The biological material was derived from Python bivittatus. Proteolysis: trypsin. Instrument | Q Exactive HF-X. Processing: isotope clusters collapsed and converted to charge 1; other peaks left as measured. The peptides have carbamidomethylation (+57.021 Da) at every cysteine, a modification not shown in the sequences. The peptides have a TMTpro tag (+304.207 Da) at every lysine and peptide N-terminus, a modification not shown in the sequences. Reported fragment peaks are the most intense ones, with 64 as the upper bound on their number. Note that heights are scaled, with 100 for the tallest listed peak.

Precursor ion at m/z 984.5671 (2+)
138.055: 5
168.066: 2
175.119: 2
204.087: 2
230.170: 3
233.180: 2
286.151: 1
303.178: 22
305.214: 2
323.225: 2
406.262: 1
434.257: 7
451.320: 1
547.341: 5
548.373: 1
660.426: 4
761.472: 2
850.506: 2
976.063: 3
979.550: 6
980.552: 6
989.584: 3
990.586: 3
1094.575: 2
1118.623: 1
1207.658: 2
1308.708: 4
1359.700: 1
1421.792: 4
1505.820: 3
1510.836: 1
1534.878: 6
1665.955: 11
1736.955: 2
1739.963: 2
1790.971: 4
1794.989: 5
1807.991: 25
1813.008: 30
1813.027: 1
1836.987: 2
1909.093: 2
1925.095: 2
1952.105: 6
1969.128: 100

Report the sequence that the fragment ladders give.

The uncharged mass of the precursor at m/z 984.5671 (2+) is 1967.120 Da.

Beginning at water plus a proton (19.018), read the y ions from the C-terminus:
y1 175.119: +156.101 = R
y2 303.178: +128.059 = Q
y4 850.506: +547.328 = a gap (could be D + K(+304.21), in either order)
y5 979.550: +129.044 = E
y6 1094.575: +115.025 = D
y7 1207.658: +113.083 = L/I
y8 1308.708: +101.050 = T
y9 1421.792: +113.084 = L/I
y10 1534.878: +113.086 = L/I
Intact peptide (MH+) less the final y ion: 433.25 = E with the terminal +304.21

Start at 1.007 (a proton) and follow the b series from the N-terminus:
b1 434.257: +433.250 = E with the terminal +304.21
b2 547.341: +113.084 = L/I
b3 660.426: +113.085 = L/I
b4 761.472: +101.046 = T
b6 989.584: +228.112 = a gap (could be D + L/I, or E + V, or M + P, in either order)
b7 1118.623: +129.039 = E
b9 1665.955: +547.332 = a gap (could be D + K(+304.21), in either order)
Difference between MH+ less water and the last b ion: 284.16 = a gap (could be Q + R, in either order)

From these steps alone: ELLTLDE<547.332>QR. L = Leu or Ile.

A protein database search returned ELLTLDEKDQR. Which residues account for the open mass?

- K[+304.2071]D: calculated 547.329, observed 547.332
Its calculated mass is 1967.118 Da, and the precursor gives 1967.120.

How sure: 0.99
Peak assignments:
303.178 → y2+
1665.955 → b9+
434.257 → b1+
980.552 → y5+ M+1
1534.878 → y10+
979.550 → y5+
547.341 → b2+
1308.708 → y8+
660.426 → b3+
1421.792 → y9+
989.584 → b6+
850.506 → y4+
1094.575 → y6+
305.214 → intact tag
175.119 → y1+
1207.658 → y7+
761.472 → b4+
406.262 → a1+
1118.623 → b7+
286.151 → y2-NH3+